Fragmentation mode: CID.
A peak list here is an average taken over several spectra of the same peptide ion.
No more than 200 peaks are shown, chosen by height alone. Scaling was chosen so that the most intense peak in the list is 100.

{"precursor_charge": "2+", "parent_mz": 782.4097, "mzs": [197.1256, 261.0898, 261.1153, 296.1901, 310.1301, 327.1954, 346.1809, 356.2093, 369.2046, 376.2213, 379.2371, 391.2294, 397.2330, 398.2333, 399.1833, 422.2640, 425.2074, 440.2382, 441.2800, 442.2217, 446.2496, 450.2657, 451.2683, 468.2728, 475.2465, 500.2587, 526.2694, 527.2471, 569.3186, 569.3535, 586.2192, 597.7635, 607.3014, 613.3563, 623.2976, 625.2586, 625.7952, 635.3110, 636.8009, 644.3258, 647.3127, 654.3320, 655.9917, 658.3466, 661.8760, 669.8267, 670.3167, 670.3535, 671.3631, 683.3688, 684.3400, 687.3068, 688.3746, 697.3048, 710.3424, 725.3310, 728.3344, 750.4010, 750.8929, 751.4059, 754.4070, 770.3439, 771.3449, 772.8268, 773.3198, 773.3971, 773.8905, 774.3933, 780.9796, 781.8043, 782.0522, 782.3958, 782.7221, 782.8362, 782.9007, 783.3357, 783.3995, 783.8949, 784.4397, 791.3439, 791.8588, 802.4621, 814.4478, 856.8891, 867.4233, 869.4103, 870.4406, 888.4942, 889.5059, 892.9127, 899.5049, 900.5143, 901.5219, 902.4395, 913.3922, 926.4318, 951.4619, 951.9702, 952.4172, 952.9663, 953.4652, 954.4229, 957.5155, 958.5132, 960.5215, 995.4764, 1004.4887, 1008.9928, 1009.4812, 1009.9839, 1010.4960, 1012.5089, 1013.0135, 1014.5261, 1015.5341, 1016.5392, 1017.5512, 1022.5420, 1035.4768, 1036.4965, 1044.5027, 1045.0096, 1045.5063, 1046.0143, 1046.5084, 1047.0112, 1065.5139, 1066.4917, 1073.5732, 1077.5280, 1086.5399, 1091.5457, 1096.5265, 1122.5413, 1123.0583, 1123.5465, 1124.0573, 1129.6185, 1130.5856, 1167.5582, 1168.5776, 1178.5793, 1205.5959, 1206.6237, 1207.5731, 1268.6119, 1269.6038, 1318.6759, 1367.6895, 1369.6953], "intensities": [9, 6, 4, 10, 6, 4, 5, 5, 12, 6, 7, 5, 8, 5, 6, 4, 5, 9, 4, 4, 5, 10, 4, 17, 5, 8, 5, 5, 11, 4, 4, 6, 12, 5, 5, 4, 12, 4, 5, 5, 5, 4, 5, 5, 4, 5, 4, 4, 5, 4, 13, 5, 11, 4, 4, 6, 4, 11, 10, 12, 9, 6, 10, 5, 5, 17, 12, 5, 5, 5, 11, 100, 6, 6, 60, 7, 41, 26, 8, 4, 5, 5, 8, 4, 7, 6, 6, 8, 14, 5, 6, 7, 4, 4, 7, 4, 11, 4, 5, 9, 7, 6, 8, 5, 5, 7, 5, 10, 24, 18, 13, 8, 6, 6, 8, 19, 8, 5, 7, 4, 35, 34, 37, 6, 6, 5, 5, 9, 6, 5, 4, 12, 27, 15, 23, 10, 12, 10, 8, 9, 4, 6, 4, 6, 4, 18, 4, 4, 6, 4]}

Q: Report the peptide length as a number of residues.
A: Its length is 14 residues.

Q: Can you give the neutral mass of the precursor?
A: 1562.805 Da, which is the difference m/z − 1.00728 multiplied by 2.

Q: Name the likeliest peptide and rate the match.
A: PVVTATQM[+15.9949]LESMIK
Probability: 90%
Other possibilities: PVVTATQMLESM[+15.9949]IK, probability 5%
The peaks do not settle the modification site.

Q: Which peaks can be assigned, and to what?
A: p^2 at 782.3958, p^2 isotope at 782.9007, p^2 2nd isotope at 783.3995, y9 at 1096.5265, p^2 3rd isotope at 783.8949, y11 at 1268.6119, b5 at 468.2728, p-18^2 at 773.3971, y12^2 at 684.3400, p-18^2 isotope at 773.8905, y5 at 607.3014, y11-18^2 at 625.7952, p-64^2 2nd isotope at 751.4059, p-64^2 at 750.4010, b6 at 569.3186, b5-18 at 450.2657, p-64^2 isotope at 750.8929, b3 at 296.1901, y10 at 1167.5582, b2 at 197.1256, b4 at 397.2330, b9 at 957.5155, y7 at 867.4233, b4-18 at 379.2371, y8 at 995.4764, y12 at 1367.6895, b10-64 at 1022.5420, b4 isotope at 398.2333, y3 at 391.2294, b9 isotope at 958.5132, p-18^2 2nd isotope at 774.3933, y7-18^2 at 425.2074, y10 isotope at 1168.5776, b5-18 isotope at 451.2683, b10 at 1086.5399, y11 isotope at 1269.6038

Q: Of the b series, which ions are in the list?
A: b2, b3, b4, b5, b6, b9 and b10.

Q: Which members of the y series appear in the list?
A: y3, y5, y7, y8, y9, y10, y11 and y12.